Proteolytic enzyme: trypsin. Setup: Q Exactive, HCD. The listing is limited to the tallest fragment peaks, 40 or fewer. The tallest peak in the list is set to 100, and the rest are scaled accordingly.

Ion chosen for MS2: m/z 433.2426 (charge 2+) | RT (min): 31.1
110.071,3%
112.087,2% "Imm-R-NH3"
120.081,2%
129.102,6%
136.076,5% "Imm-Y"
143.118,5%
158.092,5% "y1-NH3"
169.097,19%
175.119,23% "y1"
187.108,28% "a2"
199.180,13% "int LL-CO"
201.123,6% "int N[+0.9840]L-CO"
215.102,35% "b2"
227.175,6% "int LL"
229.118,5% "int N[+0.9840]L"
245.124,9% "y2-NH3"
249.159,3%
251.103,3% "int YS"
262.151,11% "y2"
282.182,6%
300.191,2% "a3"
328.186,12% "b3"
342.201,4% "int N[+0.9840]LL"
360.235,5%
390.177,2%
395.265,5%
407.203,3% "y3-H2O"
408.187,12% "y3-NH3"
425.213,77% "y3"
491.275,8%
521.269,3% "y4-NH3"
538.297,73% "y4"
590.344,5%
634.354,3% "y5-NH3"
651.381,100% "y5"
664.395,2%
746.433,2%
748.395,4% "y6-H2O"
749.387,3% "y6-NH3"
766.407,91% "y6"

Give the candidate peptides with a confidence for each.
VN[+0.9840]LLYSR (very high, 99%)